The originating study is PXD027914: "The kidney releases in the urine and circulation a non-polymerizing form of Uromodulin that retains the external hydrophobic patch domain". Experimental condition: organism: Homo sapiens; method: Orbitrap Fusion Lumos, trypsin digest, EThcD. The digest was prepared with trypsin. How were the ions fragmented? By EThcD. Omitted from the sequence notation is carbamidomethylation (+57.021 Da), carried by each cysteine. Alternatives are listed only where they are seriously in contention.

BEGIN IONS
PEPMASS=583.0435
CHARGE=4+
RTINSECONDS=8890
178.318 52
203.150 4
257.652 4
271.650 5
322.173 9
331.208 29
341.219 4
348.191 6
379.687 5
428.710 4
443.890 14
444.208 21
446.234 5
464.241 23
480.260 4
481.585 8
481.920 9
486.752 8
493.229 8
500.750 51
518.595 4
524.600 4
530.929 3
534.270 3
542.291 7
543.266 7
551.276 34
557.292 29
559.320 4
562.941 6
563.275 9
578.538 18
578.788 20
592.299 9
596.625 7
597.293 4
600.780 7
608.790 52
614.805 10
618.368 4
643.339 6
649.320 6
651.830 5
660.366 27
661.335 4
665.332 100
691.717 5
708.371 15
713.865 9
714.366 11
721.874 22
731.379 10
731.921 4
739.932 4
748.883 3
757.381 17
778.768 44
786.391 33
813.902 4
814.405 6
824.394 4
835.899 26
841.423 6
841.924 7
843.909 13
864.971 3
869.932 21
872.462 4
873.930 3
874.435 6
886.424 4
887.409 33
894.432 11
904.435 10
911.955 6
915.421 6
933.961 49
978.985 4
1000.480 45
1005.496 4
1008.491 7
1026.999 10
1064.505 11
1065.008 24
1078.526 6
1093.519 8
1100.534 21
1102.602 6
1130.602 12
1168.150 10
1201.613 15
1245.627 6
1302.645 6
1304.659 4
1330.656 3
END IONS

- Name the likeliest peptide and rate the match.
  KGQDITDEILDGLEHGQWFK (confidence 0.99)

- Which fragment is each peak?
  c2 (203.150) | b5++ (271.650) | b6++ (322.173) | c3 (331.208) | b7++ (379.687) | y11+++ (443.890) | b8++ (444.208) | c4 (446.234) | z3 (464.241) | y3 (480.260) | y12+++ (481.585) | y12+++ 13C (481.920) | b9++ (500.750) | y13+++ (524.600) | b5 (542.291) | z9++ (543.266) | y9++ (551.276) | b10++ (557.292) | c5 (559.320) | y14+++ (562.941) | y14+++ 13C (563.275) | prec-H2O++++ (578.538) | prec-NH3++++ (578.788) | z4 (592.299) | y15+++ (596.625) | z10++ (600.780) | y10++ (608.790) | b11++ (614.805) | b6 (643.339) | z5 (649.320) | c12++ (651.830) | c6 (660.366) | c13++ (708.371) | z12++ (713.865) | z12++ 13C (714.366) | y12++ (721.874) | b15-NH3++ (824.394) | z14++ (835.899) | c15++ (841.423) | c15++ 13C (841.924) | y14++ (843.909) | c16++ (869.932) | z15++ (886.424) | b8 (887.409) | y15++ (894.432) | c8 (904.435) | z7 (915.421) | c17++ (933.961) | y17++ (1008.491) | c18++ (1026.999) | z18++ (1064.505) | z18++ 13C (1065.008) | c19++ (1100.534) | c10 (1130.602) | c11 (1245.627) | c12 (1302.645)